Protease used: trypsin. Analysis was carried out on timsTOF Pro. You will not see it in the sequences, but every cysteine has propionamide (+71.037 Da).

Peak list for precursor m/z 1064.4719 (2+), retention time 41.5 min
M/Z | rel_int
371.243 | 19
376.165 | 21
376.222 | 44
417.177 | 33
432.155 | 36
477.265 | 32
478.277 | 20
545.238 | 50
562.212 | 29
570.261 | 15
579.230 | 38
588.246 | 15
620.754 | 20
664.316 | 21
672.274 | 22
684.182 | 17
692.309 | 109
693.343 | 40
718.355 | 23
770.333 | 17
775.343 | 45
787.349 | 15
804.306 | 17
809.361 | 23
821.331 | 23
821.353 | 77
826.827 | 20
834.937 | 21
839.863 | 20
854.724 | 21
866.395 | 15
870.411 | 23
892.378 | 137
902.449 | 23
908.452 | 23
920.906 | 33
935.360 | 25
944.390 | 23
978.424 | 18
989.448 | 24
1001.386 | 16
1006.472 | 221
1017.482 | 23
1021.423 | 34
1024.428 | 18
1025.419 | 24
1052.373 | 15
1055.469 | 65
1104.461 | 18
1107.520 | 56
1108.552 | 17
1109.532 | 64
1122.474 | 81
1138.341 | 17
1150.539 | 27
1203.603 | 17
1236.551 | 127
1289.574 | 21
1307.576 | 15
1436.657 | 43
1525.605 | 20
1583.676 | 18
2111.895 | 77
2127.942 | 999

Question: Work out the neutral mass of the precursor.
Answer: Computed: 2126.929 Da. Method: (m/z − 1.00728) × 2.

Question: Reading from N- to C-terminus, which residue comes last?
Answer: Lysine (K).

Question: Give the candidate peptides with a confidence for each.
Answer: ICEQFEAETPTDSETTQK
How sure: 0.99

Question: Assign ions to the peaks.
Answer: 376.222 (y3+), 477.265 (y4+), 693.343 (y6+), 1006.472 (y9+), 1107.520 (y10+), 1236.551 (y11+), 1307.576 (y12+), 1436.657 (y13+), 1583.676 (y14+), 920.906 (y16++), 417.177 (b3+), 545.238 (b4+), 692.309 (b5+), 821.353 (b6+), 892.378 (b7+), 1021.423 (b8+), 1122.474 (b9+), 989.448 (y9-NH3+), 1289.574 (y12-H2O+), 1104.461 (b9-H2O+), 664.316 (a5+), 1055.469 (p-H2O++), 2127.942 (p+), 432.155 (internal CEQ)

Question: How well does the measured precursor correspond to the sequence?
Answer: Calculated m/z 1064.4730 implies an error of -1.0 ppm.

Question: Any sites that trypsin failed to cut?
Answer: Zero missed sites.